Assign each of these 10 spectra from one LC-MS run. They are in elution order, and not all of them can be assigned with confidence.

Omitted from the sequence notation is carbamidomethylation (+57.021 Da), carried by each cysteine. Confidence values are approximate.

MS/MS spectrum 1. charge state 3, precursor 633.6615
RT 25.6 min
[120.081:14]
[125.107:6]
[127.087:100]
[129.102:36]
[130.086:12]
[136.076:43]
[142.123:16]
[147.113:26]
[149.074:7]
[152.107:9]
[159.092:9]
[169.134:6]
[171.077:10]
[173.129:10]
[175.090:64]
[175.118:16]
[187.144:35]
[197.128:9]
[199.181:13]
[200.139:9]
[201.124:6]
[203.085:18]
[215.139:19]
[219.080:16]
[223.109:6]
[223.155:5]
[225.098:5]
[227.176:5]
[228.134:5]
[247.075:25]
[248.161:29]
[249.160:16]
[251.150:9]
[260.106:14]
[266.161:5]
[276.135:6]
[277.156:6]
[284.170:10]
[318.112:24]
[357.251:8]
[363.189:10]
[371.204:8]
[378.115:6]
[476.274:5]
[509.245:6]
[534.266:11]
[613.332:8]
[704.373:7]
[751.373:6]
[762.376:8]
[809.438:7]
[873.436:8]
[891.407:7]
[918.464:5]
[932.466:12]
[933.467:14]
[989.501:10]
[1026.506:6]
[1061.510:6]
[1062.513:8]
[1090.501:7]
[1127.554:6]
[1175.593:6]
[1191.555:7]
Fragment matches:
147.11	y1 +K
284.17	y2 +H
371.20	y3 +S
534.27	y4 +Y
704.37	y6 +GI
932.47	y8 +PM
1061.51	y9 +E
215.14	b2 +LT
129.10	y1-H2O
130.09	y1-NH3
266.16	y2-H2O
197.13	b2-H2O
1175.59	b12-H2O
187.14	a2
136.08	imm. Y
933.47	y8 isotope
1062.51	y9 isotope
Candidate sequences:
* LTSAGGVHIEPMGIYSHK via the M+2 peak	0.90
PTMs: none | Bonds covered: 8 of 17 | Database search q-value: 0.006 | Measured neutral mass: 1897.963 Da (M+2 peak)

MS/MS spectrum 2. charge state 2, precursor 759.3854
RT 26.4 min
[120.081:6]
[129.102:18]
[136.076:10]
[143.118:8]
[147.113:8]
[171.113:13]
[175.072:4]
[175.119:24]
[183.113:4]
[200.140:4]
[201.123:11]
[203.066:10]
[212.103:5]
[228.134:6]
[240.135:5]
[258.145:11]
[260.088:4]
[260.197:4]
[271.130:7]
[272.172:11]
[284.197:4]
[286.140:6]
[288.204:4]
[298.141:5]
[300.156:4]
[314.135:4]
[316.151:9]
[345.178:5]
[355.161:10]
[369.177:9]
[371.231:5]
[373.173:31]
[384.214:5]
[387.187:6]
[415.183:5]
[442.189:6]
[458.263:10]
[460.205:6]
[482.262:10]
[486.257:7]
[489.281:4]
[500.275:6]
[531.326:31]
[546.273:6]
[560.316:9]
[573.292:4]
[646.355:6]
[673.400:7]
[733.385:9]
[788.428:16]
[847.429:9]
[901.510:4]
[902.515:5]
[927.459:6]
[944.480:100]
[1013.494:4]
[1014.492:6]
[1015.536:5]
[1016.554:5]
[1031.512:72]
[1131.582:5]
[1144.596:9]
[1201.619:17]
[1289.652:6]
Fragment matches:
175.12	y1 +R
288.20	y2 +I
531.33	y5 +GSV
646.36	y6 +D
733.39	y7 +S
847.43	y8 +N
944.48	y9 +P
1031.51	y10 +S
1144.60	y11 +L
1201.62	y12 +G
203.07	b2 +SD
316.15	b3 +L
373.17	b4 +G
486.26	b5 +L
573.29	b6 +S
927.46	y9-NH3
1013.49	y10-H2O
1014.49	y10-NH3
298.14	b3-H2O
355.16	b4-H2O
175.07	a2
345.18	a4
458.26	a5
143.12	int. LG-CO
171.11	int. LG
183.11	int. LS-H2O
201.12	int. LS
212.10	int. PN
240.14	int. GLS-H2O
258.15	int. GLS
260.09	int. SDG
284.20	int. LGL
286.14	int. DLG
371.23	int. LGLS
Candidate sequences:
* SDLGLSPNSDGSVIR via the M+1 peak	0.99
PTMs: none | Bonds covered: 11 of 14 | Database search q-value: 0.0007 | Measured neutral mass: 1516.756 Da (M+1 peak)

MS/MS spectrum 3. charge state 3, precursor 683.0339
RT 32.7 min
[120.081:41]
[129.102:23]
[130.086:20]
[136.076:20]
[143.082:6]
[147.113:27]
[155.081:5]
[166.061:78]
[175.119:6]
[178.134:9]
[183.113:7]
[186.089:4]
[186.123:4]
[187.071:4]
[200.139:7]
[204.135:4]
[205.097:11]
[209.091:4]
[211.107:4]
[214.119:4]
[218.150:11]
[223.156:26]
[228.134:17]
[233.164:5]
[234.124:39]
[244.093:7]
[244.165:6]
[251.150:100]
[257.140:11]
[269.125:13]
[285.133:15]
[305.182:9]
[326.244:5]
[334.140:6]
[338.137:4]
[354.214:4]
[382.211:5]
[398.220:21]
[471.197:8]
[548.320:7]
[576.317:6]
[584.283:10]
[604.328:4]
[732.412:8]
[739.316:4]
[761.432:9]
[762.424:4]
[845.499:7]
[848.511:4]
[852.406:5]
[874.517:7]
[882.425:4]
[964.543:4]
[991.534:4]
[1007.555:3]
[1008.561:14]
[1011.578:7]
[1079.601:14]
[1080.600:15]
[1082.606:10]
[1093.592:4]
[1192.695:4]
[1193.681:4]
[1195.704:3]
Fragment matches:
147.11	y1 +K
218.15	y2 +A
183.11	y3 2+ +F
576.32	y5 +PN
732.41	y6 +R
845.50	y7 +L
1008.56	y8 +Y
1079.60	y9 +A
1192.70	y10 +L
251.15	b2 +IH
398.22	b3 +F
584.28	b5 +GE
852.41	b8 +PGN
129.10	y1-H2O
130.09	y1-NH3
200.14	y2-H2O
991.53	y8-NH3
223.16	a2
155.08	int. PG
187.07	int. GE
205.10	int. FG
228.13	int. NL
257.14	int. HF-CO
269.13	int. PGN
285.13	int. HF
334.14	int. FGE
382.21	int. PGNL
471.20	int. HFGE
120.08	imm. F
136.08	imm. Y
1080.60	y9 isotope
Candidate sequences:
* IHFGEPGNLAYLRPNFAK via the M+3 peak	0.99
PTMs: none | Bonds covered: 12 of 17 | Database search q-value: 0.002 | Measured neutral mass: 2046.080 Da (M+3 peak)

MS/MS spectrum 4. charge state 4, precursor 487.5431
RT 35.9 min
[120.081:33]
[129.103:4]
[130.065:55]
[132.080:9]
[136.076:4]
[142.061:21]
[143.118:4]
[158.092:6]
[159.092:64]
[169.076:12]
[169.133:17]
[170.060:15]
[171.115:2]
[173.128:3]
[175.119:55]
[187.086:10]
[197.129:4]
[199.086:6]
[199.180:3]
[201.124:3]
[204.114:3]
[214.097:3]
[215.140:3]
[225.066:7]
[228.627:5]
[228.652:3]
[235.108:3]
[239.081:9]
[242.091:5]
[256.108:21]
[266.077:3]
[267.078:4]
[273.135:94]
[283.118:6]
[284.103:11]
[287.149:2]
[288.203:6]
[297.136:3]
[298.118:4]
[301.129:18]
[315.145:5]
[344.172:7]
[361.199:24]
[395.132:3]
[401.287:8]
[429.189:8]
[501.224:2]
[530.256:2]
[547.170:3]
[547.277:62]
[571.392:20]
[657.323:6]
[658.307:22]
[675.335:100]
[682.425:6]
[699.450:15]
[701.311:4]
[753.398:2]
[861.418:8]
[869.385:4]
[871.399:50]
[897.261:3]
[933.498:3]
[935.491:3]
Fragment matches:
175.12	y1 +R
288.20	y2 +L
401.29	y3 +L
571.39	y5 +GI
699.45	y6 +Q
158.09	y1-NH3
682.43	y6-NH3
Candidate sequences:
* DRHIVEVTVPVQGILLR via the M+3 peak	0.70
Measured neutral mass: 1946.143 Da (M+3 peak)

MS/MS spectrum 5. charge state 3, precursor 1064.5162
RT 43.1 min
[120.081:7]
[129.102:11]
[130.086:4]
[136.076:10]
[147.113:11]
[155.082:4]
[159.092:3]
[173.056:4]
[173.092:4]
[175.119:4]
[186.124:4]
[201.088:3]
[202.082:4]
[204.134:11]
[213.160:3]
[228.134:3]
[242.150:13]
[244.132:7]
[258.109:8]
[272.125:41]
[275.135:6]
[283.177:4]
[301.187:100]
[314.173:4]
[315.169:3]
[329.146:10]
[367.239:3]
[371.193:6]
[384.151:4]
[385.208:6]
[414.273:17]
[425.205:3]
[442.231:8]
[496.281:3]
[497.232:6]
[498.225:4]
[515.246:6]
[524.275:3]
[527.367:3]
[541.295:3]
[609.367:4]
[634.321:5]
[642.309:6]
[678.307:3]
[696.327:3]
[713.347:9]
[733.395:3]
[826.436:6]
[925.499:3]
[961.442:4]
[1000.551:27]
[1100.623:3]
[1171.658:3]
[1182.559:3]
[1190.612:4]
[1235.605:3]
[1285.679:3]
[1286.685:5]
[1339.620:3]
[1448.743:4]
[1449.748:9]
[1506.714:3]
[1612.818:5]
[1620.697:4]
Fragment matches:
147.11	y1 +K
204.13	y2 +G
301.19	y3 +P
414.27	y4 +L
1190.61	y12
173.06	b2 +DG
272.13	b3 +V
385.21	b4 +I
642.31	b6 +QE
713.35	b7 +A
826.44	b8 +L
925.50	b9 +V
129.10	y1-H2O
130.09	y1-NH3
186.12	y2-H2O
283.18	y3-H2O
696.33	b7-NH3
244.13	a3
155.08	int. PG
173.09	int. EA-CO
201.09	int. EA
213.16	int. VI
242.15	int. IQ
258.11	int. QE
314.17	int. EAL
329.15	int. QEA
371.19	int. IQE
442.23	int. IQEA
Candidate sequences:
* DGVIQEALVETIGCSGMTHSAAM(+15.99)ASEILPGK via the M+3 peak	0.85
PTMs: oxidation on M23 | Bonds covered: 12 of 30 | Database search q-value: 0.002 | Measured neutral mass: 3190.527 Da (M+3 peak)

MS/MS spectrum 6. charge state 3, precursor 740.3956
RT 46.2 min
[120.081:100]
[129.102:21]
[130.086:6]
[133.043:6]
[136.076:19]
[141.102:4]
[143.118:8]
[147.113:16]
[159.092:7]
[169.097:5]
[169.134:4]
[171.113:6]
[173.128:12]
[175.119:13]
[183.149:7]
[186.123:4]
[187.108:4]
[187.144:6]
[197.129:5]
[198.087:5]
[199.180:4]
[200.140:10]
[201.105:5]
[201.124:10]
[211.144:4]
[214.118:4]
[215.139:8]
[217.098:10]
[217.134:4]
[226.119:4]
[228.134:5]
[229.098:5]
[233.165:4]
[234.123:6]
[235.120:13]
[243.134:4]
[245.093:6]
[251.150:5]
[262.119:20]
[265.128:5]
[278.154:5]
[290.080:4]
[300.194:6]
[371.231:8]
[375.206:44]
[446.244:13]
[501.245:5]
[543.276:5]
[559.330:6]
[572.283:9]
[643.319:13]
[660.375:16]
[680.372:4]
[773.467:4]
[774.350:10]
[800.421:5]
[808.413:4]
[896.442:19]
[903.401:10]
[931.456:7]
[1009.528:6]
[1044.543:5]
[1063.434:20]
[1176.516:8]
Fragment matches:
147.11	y1 +K
278.15	y2 +M
446.24	y4 +AP
559.33	y5 +L
660.38	y6 +T
773.47	y7 +I
262.12	b2 +FN
375.21	b3 +L
129.10	y1-H2O
130.09	y1-NH3
245.09	b2-NH3
234.12	a2
120.08	imm. F
Candidate sequences:
* FNLFPHMTVLENITLAPMK via the M+3 peak	0.90
PTMs: none | Bonds covered: 8 of 18 | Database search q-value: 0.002 | Measured neutral mass: 2218.165 Da (M+3 peak)

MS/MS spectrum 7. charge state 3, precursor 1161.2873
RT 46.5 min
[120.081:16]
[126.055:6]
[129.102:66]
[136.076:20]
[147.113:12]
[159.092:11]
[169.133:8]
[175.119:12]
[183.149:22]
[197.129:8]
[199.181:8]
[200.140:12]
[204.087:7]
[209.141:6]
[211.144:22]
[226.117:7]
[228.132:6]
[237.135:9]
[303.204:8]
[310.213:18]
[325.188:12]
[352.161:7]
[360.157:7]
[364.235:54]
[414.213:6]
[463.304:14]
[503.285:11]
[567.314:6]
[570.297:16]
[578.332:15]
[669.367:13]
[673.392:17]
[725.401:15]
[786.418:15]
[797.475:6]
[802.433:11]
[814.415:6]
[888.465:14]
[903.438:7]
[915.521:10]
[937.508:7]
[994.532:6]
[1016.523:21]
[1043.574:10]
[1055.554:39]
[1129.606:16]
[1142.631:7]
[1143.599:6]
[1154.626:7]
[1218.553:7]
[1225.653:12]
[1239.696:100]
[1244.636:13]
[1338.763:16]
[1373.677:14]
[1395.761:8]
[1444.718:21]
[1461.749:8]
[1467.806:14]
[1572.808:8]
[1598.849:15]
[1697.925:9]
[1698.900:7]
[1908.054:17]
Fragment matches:
147.11	y1 +K
303.20	y3 +GV
503.29	y5 +AE
673.39	y7 +GL
802.43	y8 +E
915.52	y9 +L
1043.57	y10 +Q
1239.70	y12 +PV
1338.76	y13 +V
1467.81	y14 +E
1598.85	y15 +M
1697.93	y16 +V
1908.05	y18 +PI
364.24	b3 +ILH
463.30	b4 +V
578.33	b5 +D
725.40	b6 +F
888.47	b7 +Y
1016.52	b8 +Q
1129.61	b9 +I
1244.64	b10 +D
1373.68	b11 +E
1444.72	b12 +A
1572.81	b13 +K
129.10	y1-H2O
199.18	a2
1154.63	prec-H2O 3+
169.13	int. VP-CO
183.15	int. PI-CO
197.13	int. VP
200.14	int. AK
209.14	int. HV-CO
211.14	int. PI
237.14	int. HV
310.21	int. PIV
325.19	int. PVQ
352.16	int. HVD
567.31	int. PVQLE
570.30	int. PIVME
669.37	int. PIVMEV
120.08	imm. F
136.08	imm. Y
Candidate sequences:
* ILHVDFYQIDEAKPIVMEVPVQLEGLAEGVK via the M+2 peak	0.99
PTMs: none | Bonds covered: 23 of 30 | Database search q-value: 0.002 | Measured neutral mass: 3480.840 Da (M+2 peak)

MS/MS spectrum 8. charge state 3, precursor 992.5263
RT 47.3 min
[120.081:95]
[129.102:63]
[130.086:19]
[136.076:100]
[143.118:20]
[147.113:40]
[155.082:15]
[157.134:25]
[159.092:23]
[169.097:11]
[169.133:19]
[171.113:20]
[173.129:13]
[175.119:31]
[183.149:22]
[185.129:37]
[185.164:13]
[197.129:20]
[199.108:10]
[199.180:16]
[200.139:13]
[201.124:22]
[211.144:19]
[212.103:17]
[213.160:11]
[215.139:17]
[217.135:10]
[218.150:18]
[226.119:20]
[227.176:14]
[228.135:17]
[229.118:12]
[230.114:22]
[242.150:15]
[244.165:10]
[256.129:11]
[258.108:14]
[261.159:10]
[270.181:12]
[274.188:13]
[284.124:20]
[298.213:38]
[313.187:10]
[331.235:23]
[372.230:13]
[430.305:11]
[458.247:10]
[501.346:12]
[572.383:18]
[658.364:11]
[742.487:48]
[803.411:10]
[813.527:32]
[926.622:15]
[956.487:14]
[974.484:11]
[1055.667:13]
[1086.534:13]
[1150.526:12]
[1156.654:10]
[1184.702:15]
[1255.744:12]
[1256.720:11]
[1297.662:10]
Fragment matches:
147.11	y1 +K
218.15	y2 +A
331.24	y3 +L
430.31	y4 +V
501.35	y5 +A
572.38	y6 +A
742.49	y8 +GL
813.53	y9 +A
926.62	y10 +L
1055.67	y11 +E
1184.70	y12 +E
185.13	b2 +AL
298.21	b3 +I
658.36	b6 +LCS
956.49	b9 +PSN
129.10	y1-H2O
130.09	y1-NH3
200.14	y2-H2O
201.12	y2-NH3
157.13	a2
242.15	int. LAG
256.13	int. PTG
313.19	int. AGLA
136.08	imm. Y
Candidate sequences:
* ALILCSPSNPTGSVYTQEELAGLAAVLAK via the M+2 peak	0.98
PTMs: only the fixed ones | Bonds covered: 15 of 28 | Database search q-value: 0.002 | Measured neutral mass: 2974.557 Da (M+2 peak)

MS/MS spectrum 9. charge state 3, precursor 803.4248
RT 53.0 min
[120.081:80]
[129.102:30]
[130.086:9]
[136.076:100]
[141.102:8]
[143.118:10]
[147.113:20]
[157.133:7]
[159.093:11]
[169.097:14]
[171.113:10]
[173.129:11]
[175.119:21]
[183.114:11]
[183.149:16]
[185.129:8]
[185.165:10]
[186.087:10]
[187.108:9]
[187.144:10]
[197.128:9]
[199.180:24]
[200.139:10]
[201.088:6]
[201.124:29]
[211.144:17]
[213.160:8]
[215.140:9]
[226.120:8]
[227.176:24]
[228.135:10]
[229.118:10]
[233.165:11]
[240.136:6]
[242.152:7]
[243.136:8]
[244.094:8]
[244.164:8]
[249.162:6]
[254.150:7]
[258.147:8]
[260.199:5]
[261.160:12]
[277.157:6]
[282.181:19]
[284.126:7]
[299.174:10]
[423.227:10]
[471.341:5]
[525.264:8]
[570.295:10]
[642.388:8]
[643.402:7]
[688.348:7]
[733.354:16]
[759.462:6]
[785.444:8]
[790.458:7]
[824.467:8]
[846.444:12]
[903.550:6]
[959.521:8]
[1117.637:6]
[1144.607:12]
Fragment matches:
147.11	y1 +K
423.23	y3 +FE
570.30	y4 +F
733.35	y5 +Y
846.44	y6 +I
959.52	y7 +L
1144.61	y9 +GQ
201.12	b2 +IS
824.47	b8
129.10	y1-H2O
130.09	y1-NH3
258.15	y2-H2O
183.11	b2-H2O
282.18	b3-H2O
173.13	a2
141.10	int. PA-CO
143.12	int. LG-CO
157.13	int. AL-CO
169.10	int. PA
171.11	int. LG
185.13	int. AL
186.09	int. GQ
187.11	int. SV
197.13	int. VP
199.18	int. LI-CO
200.14	int. LN-CO
227.18	int. LI
228.14	int. LN
242.15	int. QL
244.09	int. NE
249.16	int. YL-CO
277.16	int. YL
299.17	int. ALN
120.08	imm. F
136.08	imm. Y
Candidate sequences:
* ISVPALNEYYLGQLIYFFEK via the M+1 peak	0.90
PTMs: none | Bonds covered: 9 of 19 | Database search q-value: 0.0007 | Measured neutral mass: 2407.253 Da (M+1 peak)

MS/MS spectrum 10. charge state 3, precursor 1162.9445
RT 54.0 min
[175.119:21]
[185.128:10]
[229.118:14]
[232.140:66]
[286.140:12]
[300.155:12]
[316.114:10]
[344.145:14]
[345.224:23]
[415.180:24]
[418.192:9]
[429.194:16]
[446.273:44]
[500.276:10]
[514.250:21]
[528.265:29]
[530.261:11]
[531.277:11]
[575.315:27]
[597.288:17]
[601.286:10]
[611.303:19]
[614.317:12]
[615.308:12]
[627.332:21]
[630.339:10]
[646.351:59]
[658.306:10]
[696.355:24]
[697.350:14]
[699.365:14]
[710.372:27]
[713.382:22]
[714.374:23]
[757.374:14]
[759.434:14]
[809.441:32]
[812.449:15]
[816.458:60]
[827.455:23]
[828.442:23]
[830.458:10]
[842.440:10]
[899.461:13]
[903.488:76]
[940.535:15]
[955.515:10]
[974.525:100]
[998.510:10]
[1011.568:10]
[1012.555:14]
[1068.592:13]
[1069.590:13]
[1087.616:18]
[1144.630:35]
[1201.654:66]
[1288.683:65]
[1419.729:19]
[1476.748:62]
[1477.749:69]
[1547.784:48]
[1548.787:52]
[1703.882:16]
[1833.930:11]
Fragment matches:
175.12	y1 +R
232.14	y2 +G
345.22	y3 +L
446.27	y4 +T
575.32	y5 +E
646.35	y6 +A
759.43	y7 +I
816.46	y8 +G
903.49	y9 +S
974.53	y10 +A
1087.62	y11 +I
1144.63	y12 +G
1201.65	y13 +G
1288.68	y14 +S
1419.73	y15 +M
710.37	y15 2+
1476.75	y16 +G
1547.78	y17 +A
1703.88	y19 +GV
185.13	b2 +IA
300.16	b3 +D
429.19	b4 +E
528.27	b5 +V
627.33	b6 +V
827.46	b8 +SI
940.54	b9 +I
1011.57	b10 +A
1068.59	b11 +G
1069.59	y11-H2O
696.36	b7-H2O
809.44	b8-H2O
229.12	int. EV
286.14	int. VEG
316.11	int. ADE
344.15	int. DEV
415.18	int. ADEV
1477.75	y16 isotope
1548.79	y17 isotope
Candidate sequences:
* IADEVVSIIAGLAATEVEGVAGMSGGIASGIAETLGR via the M+2 peak	0.99
PTMs: none | Bonds covered: 27 of 36 | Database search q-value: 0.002 | Measured neutral mass: 3485.812 Da (M+2 peak)

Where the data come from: Digestion was done with trypsin. Acquisition: HCD on Q Exactive HF.